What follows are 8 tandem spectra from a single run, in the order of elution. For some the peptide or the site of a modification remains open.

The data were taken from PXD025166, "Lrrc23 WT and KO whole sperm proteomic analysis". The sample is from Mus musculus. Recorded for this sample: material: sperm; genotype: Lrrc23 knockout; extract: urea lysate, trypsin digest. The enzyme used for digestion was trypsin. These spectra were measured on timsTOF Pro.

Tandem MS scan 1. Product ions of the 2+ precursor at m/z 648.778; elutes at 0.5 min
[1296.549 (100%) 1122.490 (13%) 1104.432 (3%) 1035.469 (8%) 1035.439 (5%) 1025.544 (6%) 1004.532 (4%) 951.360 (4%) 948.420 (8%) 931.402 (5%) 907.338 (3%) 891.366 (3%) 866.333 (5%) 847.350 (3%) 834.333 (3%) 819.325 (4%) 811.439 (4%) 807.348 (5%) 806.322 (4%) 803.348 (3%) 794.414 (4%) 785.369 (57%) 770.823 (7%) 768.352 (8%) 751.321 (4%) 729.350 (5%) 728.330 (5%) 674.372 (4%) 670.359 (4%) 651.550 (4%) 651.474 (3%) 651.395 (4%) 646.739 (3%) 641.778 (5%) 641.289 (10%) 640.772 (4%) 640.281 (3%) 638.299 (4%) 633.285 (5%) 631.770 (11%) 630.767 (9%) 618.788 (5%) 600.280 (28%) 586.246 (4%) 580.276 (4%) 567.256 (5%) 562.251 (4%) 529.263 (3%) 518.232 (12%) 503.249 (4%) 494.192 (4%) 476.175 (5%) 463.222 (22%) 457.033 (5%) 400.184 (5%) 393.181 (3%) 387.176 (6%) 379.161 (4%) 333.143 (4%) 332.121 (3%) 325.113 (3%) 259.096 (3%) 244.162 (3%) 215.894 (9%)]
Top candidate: SSSSYGQHGSGSR (99%)
Molecular formula: C50H77N19O22
Cleavages seen: 8 of 12
Peak labels:
[1296.549 (100%)[prec] 1122.490 (13%)[y11] 1104.432 (3%)[b12-H2O] 1035.469 (8%)[y10] 1035.439 (5%)[n/a] 1025.544 (6%)[n/a] 1004.532 (4%)[n/a] 951.360 (4%)[n/a] 948.420 (8%)[y9] 931.402 (5%)[y9-NH3] 907.338 (3%)[n/a] 891.366 (3%)[b9] 866.333 (5%)[n/a] 847.350 (3%)[n/a] 834.333 (3%)[b8] 819.325 (4%)[n/a] 811.439 (4%)[n/a] 807.348 (5%)[n/a] 806.322 (4%)[n/a] 803.348 (3%)[n/a] 794.414 (4%)[n/a] 785.369 (57%)[y8] 770.823 (7%)[n/a] 768.352 (8%)[y8-NH3] 751.321 (4%)[n/a] 729.350 (5%)[n/a] 728.330 (5%)[y7] 674.372 (4%)[n/a] 670.359 (4%)[n/a] 651.550 (4%)[n/a] 651.474 (3%)[n/a] 651.395 (4%)[n/a] 646.739 (3%)[n/a] 641.778 (5%)[n/a] 641.289 (10%)[n/a] 640.772 (4%)[n/a] 640.281 (3%)[prec-NH3++] 638.299 (4%)[n/a] 633.285 (5%)[n/a] 631.770 (11%)[n/a] 630.767 (9%)[n/a] 618.788 (5%)[n/a] 600.280 (28%)[y6] 586.246 (4%)[n/a] 580.276 (4%)[n/a] 567.256 (5%)[n/a] 562.251 (4%)[n/a] 529.263 (3%)[n/a] 518.232 (12%)[y10++] 503.249 (4%)[n/a] 494.192 (4%)[b5-H2O] 476.175 (5%)[n/a] 463.222 (22%)[y5] 457.033 (5%)[n/a] 400.184 (5%)[n/a] 393.181 (3%)[y8++] 387.176 (6%)[n/a] 379.161 (4%)[n/a] 333.143 (4%)[n/a] 332.121 (3%)[n/a] 325.113 (3%)[n/a] 259.096 (3%)[n/a] 244.162 (3%)[n/a] 215.894 (9%)[n/a]]

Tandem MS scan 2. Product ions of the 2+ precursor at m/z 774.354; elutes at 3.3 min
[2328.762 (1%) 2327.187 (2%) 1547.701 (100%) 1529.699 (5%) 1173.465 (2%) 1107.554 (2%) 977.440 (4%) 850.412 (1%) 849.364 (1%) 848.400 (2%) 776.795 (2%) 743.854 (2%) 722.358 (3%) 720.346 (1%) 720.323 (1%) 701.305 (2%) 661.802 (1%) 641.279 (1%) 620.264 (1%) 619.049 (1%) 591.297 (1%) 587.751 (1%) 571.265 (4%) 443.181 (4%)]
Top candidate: PETDKEQESEVEK (90%)
Molecular formula: C63H102N16O29
Cleavages seen: 6 of 12
Peak labels:
[2328.762 (1%)[n/a] 2327.187 (2%)[n/a] 1547.701 (100%)[prec] 1529.699 (5%)[n/a] 1173.465 (2%)[n/a] 1107.554 (2%)[n/a] 977.440 (4%)[y8] 850.412 (1%)[n/a] 849.364 (1%)[n/a] 848.400 (2%)[y7] 776.795 (2%)[n/a] 743.854 (2%)[n/a] 722.358 (3%)[n/a] 720.346 (1%)[y6] 720.323 (1%)[n/a] 701.305 (2%)[b12++] 661.802 (1%)[n/a] 641.279 (1%)[n/a] 620.264 (1%)[n/a] 619.049 (1%)[n/a] 591.297 (1%)[y5] 587.751 (1%)[n/a] 571.265 (4%)[b5] 443.181 (4%)[b4]]

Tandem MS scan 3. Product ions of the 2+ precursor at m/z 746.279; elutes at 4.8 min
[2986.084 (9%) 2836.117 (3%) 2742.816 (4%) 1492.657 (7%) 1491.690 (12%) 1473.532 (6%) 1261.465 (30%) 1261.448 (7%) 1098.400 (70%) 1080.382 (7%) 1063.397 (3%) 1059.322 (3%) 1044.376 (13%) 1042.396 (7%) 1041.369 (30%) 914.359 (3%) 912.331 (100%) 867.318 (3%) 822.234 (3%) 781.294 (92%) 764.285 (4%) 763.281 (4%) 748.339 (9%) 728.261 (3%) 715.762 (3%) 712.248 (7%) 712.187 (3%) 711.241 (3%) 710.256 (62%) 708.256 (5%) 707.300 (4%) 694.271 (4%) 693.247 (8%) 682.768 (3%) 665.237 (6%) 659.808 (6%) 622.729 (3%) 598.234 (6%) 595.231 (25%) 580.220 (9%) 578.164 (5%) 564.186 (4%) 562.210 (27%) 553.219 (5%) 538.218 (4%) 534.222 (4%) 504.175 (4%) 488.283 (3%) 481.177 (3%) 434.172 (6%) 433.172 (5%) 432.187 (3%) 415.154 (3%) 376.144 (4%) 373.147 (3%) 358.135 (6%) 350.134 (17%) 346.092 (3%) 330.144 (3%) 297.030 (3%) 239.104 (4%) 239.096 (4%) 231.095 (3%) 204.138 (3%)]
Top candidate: ETYGEMADC[+57.0215]C[+57.0215]AK[+57.0215] (50%); else ETYGEMAD[+57.0215]C[+57.0215]C[+57.0215]AK (15%); else something unlisted (35%)
Same sequence; the site is what is uncertain.
Peak labels for the first candidate:
[2986.084 (9%)[n/a] 2836.117 (3%)[n/a] 2742.816 (4%)[n/a] 1492.657 (7%)[n/a] 1491.690 (12%)[n/a] 1473.532 (6%)[n/a] 1261.465 (30%)[y10] 1261.448 (7%)[n/a] 1098.400 (70%)[y9] 1080.382 (7%)[y9-H2O] 1063.397 (3%)[n/a] 1059.322 (3%)[n/a] 1044.376 (13%)[n/a] 1042.396 (7%)[n/a] 1041.369 (30%)[y8] 914.359 (3%)[n/a] 912.331 (100%)[y7] 867.318 (3%)[n/a] 822.234 (3%)[n/a] 781.294 (92%)[y6] 764.285 (4%)[b7-H2O] 763.281 (4%)[y6-H2O] 748.339 (9%)[n/a] 728.261 (3%)[n/a] 715.762 (3%)[n/a] 712.248 (7%)[n/a] 712.187 (3%)[n/a] 711.241 (3%)[n/a] 710.256 (62%)[y5] 708.256 (5%)[n/a] 707.300 (4%)[n/a] 694.271 (4%)[n/a] 693.247 (8%)[b6-H2O] 682.768 (3%)[n/a] 665.237 (6%)[n/a] 659.808 (6%)[n/a] 622.729 (3%)[y10-NH3++] 598.234 (6%)[n/a] 595.231 (25%)[y4] 580.220 (9%)[b5] 578.164 (5%)[n/a] 564.186 (4%)[n/a] 562.210 (27%)[b5-H2O] 553.219 (5%)[n/a] 538.218 (4%)[n/a] 534.222 (4%)[n/a] 504.175 (4%)[n/a] 488.283 (3%)[n/a] 481.177 (3%)[n/a] 434.172 (6%)[n/a] 433.172 (5%)[b4-H2O] 432.187 (3%)[n/a] 415.154 (3%)[n/a] 376.144 (4%)[b3-H2O] 373.147 (3%)[n/a] 358.135 (6%)[n/a] 350.134 (17%)[int YGE] 346.092 (3%)[n/a] 330.144 (3%)[n/a] 297.030 (3%)[n/a] 239.104 (4%)[n/a] 239.096 (4%)[n/a] 231.095 (3%)[b2] 204.138 (3%)[n/a]]

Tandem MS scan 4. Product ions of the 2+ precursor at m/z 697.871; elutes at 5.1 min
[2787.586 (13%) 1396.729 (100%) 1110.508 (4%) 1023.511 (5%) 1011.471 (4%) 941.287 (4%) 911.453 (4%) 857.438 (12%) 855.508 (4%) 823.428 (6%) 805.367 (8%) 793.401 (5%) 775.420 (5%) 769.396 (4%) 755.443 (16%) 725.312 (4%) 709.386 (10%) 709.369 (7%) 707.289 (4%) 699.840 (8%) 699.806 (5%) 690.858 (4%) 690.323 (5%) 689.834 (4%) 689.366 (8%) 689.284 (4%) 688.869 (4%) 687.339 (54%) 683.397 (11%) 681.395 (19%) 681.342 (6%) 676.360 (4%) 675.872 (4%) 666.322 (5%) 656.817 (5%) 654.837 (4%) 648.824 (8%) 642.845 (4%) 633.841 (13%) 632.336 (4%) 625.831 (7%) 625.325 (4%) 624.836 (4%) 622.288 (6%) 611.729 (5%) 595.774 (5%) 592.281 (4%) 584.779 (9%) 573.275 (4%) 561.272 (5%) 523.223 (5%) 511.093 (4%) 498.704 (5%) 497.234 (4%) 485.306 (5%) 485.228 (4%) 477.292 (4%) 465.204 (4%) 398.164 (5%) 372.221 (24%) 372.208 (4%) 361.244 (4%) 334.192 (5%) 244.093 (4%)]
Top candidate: [+57.0215]-AHSSTVGVNLPQK (40%); else something unlisted (60%)
Peak labels:
[2787.586 (13%)[n/a] 1396.729 (100%)[n/a] 1110.508 (4%)[n/a] 1023.511 (5%)[b10] 1011.471 (4%)[n/a] 941.287 (4%)[n/a] 911.453 (4%)[n/a] 857.438 (12%)[n/a] 855.508 (4%)[n/a] 823.428 (6%)[n/a] 805.367 (8%)[n/a] 793.401 (5%)[n/a] 775.420 (5%)[n/a] 769.396 (4%)[n/a] 755.443 (16%)[y7] 725.312 (4%)[n/a] 709.386 (10%)[n/a] 709.369 (7%)[n/a] 707.289 (4%)[n/a] 699.840 (8%)[n/a] 699.806 (5%)[n/a] 690.858 (4%)[n/a] 690.323 (5%)[n/a] 689.834 (4%)[n/a] 689.366 (8%)[prec-NH3++] 689.284 (4%)[n/a] 688.869 (4%)[prec-H2O++] 687.339 (54%)[n/a] 683.397 (11%)[n/a] 681.395 (19%)[y6-NH3] 681.342 (6%)[n/a] 676.360 (4%)[n/a] 675.872 (4%)[n/a] 666.322 (5%)[n/a] 656.817 (5%)[n/a] 654.837 (4%)[n/a] 648.824 (8%)[n/a] 642.845 (4%)[n/a] 633.841 (13%)[y12++] 632.336 (4%)[n/a] 625.831 (7%)[n/a] 625.325 (4%)[y12-NH3++] 624.836 (4%)[y12-H2O++] 622.288 (6%)[b6-H2O] 611.729 (5%)[n/a] 595.774 (5%)[n/a] 592.281 (4%)[n/a] 584.779 (9%)[n/a] 573.275 (4%)[n/a] 561.272 (5%)[n/a] 523.223 (5%)[b5-H2O] 511.093 (4%)[n/a] 498.704 (5%)[n/a] 497.234 (4%)[n/a] 485.306 (5%)[y4] 485.228 (4%)[n/a] 477.292 (4%)[n/a] 465.204 (4%)[n/a] 398.164 (5%)[n/a] 372.221 (24%)[y3] 372.208 (4%)[n/a] 361.244 (4%)[n/a] 334.192 (5%)[n/a] 244.093 (4%)[n/a]]

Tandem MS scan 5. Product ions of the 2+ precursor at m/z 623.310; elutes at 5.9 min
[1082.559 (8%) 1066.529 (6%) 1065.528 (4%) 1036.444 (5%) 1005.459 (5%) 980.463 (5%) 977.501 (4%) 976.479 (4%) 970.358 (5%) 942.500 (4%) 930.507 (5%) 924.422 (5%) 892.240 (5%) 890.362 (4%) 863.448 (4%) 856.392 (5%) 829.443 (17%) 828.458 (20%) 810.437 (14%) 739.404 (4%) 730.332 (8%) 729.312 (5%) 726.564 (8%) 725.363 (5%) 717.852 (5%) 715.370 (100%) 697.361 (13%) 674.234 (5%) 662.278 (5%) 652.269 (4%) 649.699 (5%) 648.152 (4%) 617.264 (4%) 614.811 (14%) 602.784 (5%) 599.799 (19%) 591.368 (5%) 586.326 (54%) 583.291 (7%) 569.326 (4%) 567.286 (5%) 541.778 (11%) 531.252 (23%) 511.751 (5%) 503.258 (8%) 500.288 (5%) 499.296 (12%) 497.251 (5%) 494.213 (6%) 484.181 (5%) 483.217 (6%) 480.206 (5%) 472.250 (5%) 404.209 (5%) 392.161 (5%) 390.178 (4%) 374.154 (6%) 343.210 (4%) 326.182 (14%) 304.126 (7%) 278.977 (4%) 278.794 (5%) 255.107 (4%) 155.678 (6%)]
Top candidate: YAS[-18.0106]NLESGVPAR (85%); else something unlisted (15%)
Molecular formula: C54H84N16O18
Cleavages seen: 7 of 11
Peak labels:
[1082.559 (8%)[y11] 1066.529 (6%)[n/a] 1065.528 (4%)[y11-NH3] 1036.444 (5%)[n/a] 1005.459 (5%)[n/a] 980.463 (5%)[n/a] 977.501 (4%)[n/a] 976.479 (4%)[n/a] 970.358 (5%)[n/a] 942.500 (4%)[y9] 930.507 (5%)[n/a] 924.422 (5%)[n/a] 892.240 (5%)[n/a] 890.362 (4%)[n/a] 863.448 (4%)[n/a] 856.392 (5%)[n/a] 829.443 (17%)[n/a] 828.458 (20%)[y8] 810.437 (14%)[y8-H2O] 739.404 (4%)[n/a] 730.332 (8%)[n/a] 729.312 (5%)[b7-H2O] 726.564 (8%)[n/a] 725.363 (5%)[n/a] 717.852 (5%)[n/a] 715.370 (100%)[y7] 697.361 (13%)[y7-H2O] 674.234 (5%)[n/a] 662.278 (5%)[n/a] 652.269 (4%)[n/a] 649.699 (5%)[n/a] 648.152 (4%)[n/a] 617.264 (4%)[n/a] 614.811 (14%)[prec-NH3++] 602.784 (5%)[n/a] 599.799 (19%)[n/a] 591.368 (5%)[n/a] 586.326 (54%)[y6] 583.291 (7%)[n/a] 569.326 (4%)[n/a] 567.286 (5%)[n/a] 541.778 (11%)[y11++] 531.252 (23%)[b5] 511.751 (5%)[n/a] 503.258 (8%)[a5] 500.288 (5%)[n/a] 499.296 (12%)[y5] 497.251 (5%)[y10-H2O++] 494.213 (6%)[n/a] 484.181 (5%)[n/a] 483.217 (6%)[n/a] 480.206 (5%)[n/a] 472.250 (5%)[n/a] 404.209 (5%)[n/a] 392.161 (5%)[n/a] 390.178 (4%)[n/a] 374.154 (6%)[n/a] 343.210 (4%)[y3] 326.182 (14%)[y3-NH3] 304.126 (7%)[b3] 278.977 (4%)[n/a] 278.794 (5%)[n/a] 255.107 (4%)[int AS[-18.0106]N] 155.678 (6%)[n/a]]

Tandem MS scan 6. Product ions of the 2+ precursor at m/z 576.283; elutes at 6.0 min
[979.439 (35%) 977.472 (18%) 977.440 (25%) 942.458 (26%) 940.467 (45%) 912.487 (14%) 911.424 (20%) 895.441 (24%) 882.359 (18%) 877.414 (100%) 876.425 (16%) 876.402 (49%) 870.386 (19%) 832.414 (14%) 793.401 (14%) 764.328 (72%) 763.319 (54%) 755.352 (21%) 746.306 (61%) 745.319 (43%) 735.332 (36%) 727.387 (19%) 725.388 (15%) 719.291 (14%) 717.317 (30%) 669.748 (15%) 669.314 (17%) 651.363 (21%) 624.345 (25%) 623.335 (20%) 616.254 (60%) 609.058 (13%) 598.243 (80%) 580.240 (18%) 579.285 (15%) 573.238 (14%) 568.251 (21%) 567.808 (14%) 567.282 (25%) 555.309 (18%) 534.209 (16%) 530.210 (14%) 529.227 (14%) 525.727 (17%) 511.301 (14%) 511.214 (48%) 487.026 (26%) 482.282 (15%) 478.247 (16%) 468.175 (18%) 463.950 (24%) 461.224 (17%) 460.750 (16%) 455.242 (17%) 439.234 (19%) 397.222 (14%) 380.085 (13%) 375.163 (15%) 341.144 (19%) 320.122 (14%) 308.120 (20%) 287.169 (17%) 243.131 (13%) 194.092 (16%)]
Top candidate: QT[-18.0106]ESTSFLEK (60%); else something unlisted (40%)
Peak labels:
[979.439 (35%)[n/a] 977.472 (18%)[n/a] 977.440 (25%)[n/a] 942.458 (26%)[n/a] 940.467 (45%)[y8] 912.487 (14%)[n/a] 911.424 (20%)[n/a] 895.441 (24%)[n/a] 882.359 (18%)[n/a] 877.414 (100%)[n/a] 876.425 (16%)[n/a] 876.402 (49%)[b8] 870.386 (19%)[n/a] 832.414 (14%)[n/a] 793.401 (14%)[y7-H2O] 764.328 (72%)[n/a] 763.319 (54%)[b7] 755.352 (21%)[n/a] 746.306 (61%)[b7-NH3] 745.319 (43%)[b7-H2O] 735.332 (36%)[n/a] 727.387 (19%)[n/a] 725.388 (15%)[n/a] 719.291 (14%)[n/a] 717.317 (30%)[n/a] 669.748 (15%)[n/a] 669.314 (17%)[n/a] 651.363 (21%)[n/a] 624.345 (25%)[n/a] 623.335 (20%)[y5] 616.254 (60%)[b6] 609.058 (13%)[n/a] 598.243 (80%)[b6-H2O] 580.240 (18%)[n/a] 579.285 (15%)[n/a] 573.238 (14%)[n/a] 568.251 (21%)[n/a] 567.808 (14%)[n/a] 567.282 (25%)[prec-H2O++] 555.309 (18%)[n/a] 534.209 (16%)[n/a] 530.210 (14%)[n/a] 529.227 (14%)[b5] 525.727 (17%)[n/a] 511.301 (14%)[n/a] 511.214 (48%)[b5-H2O] 487.026 (26%)[n/a] 482.282 (15%)[n/a] 478.247 (16%)[n/a] 468.175 (18%)[n/a] 463.950 (24%)[n/a] 461.224 (17%)[n/a] 460.750 (16%)[n/a] 455.242 (17%)[n/a] 439.234 (19%)[n/a] 397.222 (14%)[n/a] 380.085 (13%)[n/a] 375.163 (15%)[n/a] 341.144 (19%)[b3] 320.122 (14%)[n/a] 308.120 (20%)[n/a] 287.169 (17%)[n/a] 243.131 (13%)[n/a] 194.092 (16%)[b2-H2O]]

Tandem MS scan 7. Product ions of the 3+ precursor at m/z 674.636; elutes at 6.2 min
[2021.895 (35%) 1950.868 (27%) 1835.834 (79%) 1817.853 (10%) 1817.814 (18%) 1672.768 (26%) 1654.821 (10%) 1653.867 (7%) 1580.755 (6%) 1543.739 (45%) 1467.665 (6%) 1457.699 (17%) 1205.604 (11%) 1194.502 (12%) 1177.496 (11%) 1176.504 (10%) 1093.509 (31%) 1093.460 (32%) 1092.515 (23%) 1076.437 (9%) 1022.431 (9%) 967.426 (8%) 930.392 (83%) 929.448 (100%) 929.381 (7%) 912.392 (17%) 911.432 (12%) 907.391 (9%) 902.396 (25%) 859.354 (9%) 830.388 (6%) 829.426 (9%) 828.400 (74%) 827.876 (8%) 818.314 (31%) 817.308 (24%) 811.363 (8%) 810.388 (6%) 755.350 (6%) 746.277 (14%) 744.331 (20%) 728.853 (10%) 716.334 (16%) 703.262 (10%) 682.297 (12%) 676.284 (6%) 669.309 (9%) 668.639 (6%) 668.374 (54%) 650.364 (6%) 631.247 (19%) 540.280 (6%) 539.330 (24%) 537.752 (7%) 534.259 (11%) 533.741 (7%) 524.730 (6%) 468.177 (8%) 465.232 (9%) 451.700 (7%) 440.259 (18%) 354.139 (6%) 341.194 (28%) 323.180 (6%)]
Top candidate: ADYESHNLYTC[+57.0215]EVVH[+57.0215]K (70%); else something unlisted (30%)
Peak labels:
[2021.895 (35%)[prec] 1950.868 (27%)[y15] 1835.834 (79%)[y14] 1817.853 (10%)[n/a] 1817.814 (18%)[y14-H2O] 1672.768 (26%)[y13] 1654.821 (10%)[n/a] 1653.867 (7%)[n/a] 1580.755 (6%)[n/a] 1543.739 (45%)[y12] 1467.665 (6%)[n/a] 1457.699 (17%)[n/a] 1205.604 (11%)[y9] 1194.502 (12%)[b10] 1177.496 (11%)[b10-NH3] 1176.504 (10%)[b10-H2O] 1093.509 (31%)[n/a] 1093.460 (32%)[b9] 1092.515 (23%)[y8] 1076.437 (9%)[b9-NH3] 1022.431 (9%)[n/a] 967.426 (8%)[y15-NH3++] 930.392 (83%)[b8] 929.448 (100%)[y7] 929.381 (7%)[b15-H2O++] 912.392 (17%)[b8-H2O] 911.432 (12%)[y7-H2O] 907.391 (9%)[n/a] 902.396 (25%)[a8] 859.354 (9%)[n/a] 830.388 (6%)[n/a] 829.426 (9%)[n/a] 828.400 (74%)[y6] 827.876 (8%)[y13-H2O++] 818.314 (31%)[n/a] 817.308 (24%)[b7] 811.363 (8%)[y6-NH3] 810.388 (6%)[y6-H2O] 755.350 (6%)[n/a] 746.277 (14%)[n/a] 744.331 (20%)[n/a] 728.853 (10%)[y11++] 716.334 (16%)[n/a] 703.262 (10%)[b6] 682.297 (12%)[n/a] 676.284 (6%)[n/a] 669.309 (9%)[n/a] 668.639 (6%)[prec-H2O+++] 668.374 (54%)[y5] 650.364 (6%)[y5-H2O] 631.247 (19%)[n/a] 540.280 (6%)[n/a] 539.330 (24%)[y4] 537.752 (7%)[y8-H2O++] 534.259 (11%)[n/a] 533.741 (7%)[n/a] 524.730 (6%)[n/a] 468.177 (8%)[n/a] 465.232 (9%)[y7++] 451.700 (7%)[n/a] 440.259 (18%)[y3] 354.139 (6%)[int ESH] 341.194 (28%)[y2] 323.180 (6%)[y2-H2O]]

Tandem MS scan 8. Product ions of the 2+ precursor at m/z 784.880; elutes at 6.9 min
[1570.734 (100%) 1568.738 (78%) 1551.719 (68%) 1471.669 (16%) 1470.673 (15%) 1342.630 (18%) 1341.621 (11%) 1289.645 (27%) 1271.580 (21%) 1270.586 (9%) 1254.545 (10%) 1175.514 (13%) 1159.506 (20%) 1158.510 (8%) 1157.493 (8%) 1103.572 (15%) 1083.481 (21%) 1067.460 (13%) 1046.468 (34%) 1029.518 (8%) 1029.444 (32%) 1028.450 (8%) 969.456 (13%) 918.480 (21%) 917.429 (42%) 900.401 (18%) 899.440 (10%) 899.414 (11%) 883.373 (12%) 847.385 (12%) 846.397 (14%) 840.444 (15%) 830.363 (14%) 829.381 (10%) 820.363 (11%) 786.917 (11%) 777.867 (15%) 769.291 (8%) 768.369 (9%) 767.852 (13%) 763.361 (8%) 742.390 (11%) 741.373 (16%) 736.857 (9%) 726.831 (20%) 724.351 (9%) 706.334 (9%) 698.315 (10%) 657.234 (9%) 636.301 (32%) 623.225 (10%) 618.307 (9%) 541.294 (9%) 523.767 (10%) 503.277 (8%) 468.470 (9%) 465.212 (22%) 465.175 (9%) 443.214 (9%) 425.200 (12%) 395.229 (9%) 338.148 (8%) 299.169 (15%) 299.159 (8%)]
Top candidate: VQALE[-18.0106]EANNDLENK (50%); else VQALEE[-18.0106]ANNDLENK (10%); else something unlisted (40%)
Same sequence; the site is what is uncertain.
Peak labels for the first candidate:
[1570.734 (100%)[n/a] 1568.738 (78%)[prec] 1551.719 (68%)[n/a] 1471.669 (16%)[n/a] 1470.673 (15%)[n/a] 1342.630 (18%)[y12 iso1] 1341.621 (11%)[y12] 1289.645 (27%)[n/a] 1271.580 (21%)[n/a] 1270.586 (9%)[y11] 1254.545 (10%)[n/a] 1175.514 (13%)[n/a] 1159.506 (20%)[n/a] 1158.510 (8%)[n/a] 1157.493 (8%)[y10] 1103.572 (15%)[n/a] 1083.481 (21%)[n/a] 1067.460 (13%)[n/a] 1046.468 (34%)[y9] 1029.518 (8%)[n/a] 1029.444 (32%)[y9-NH3] 1028.450 (8%)[y9-H2O] 969.456 (13%)[n/a] 918.480 (21%)[n/a] 917.429 (42%)[y8] 900.401 (18%)[y8-NH3] 899.440 (10%)[n/a] 899.414 (11%)[y8-H2O] 883.373 (12%)[n/a] 847.385 (12%)[n/a] 846.397 (14%)[y7] 840.444 (15%)[n/a] 830.363 (14%)[n/a] 829.381 (10%)[n/a] 820.363 (11%)[n/a] 786.917 (11%)[n/a] 777.867 (15%)[n/a] 769.291 (8%)[n/a] 768.369 (9%)[n/a] 767.852 (13%)[n/a] 763.361 (8%)[n/a] 742.390 (11%)[n/a] 741.373 (16%)[n/a] 736.857 (9%)[n/a] 726.831 (20%)[y13-NH3++] 724.351 (9%)[n/a] 706.334 (9%)[b7-NH3] 698.315 (10%)[n/a] 657.234 (9%)[n/a] 636.301 (32%)[n/a] 623.225 (10%)[n/a] 618.307 (9%)[y5] 541.294 (9%)[n/a] 523.767 (10%)[n/a] 503.277 (8%)[y4] 468.470 (9%)[n/a] 465.212 (22%)[n/a] 465.175 (9%)[n/a] 443.214 (9%)[n/a] 425.200 (12%)[int ALE[-18.0106]E] 395.229 (9%)[b4-NH3] 338.148 (8%)[n/a] 299.169 (15%)[b3] 299.159 (8%)[n/a]]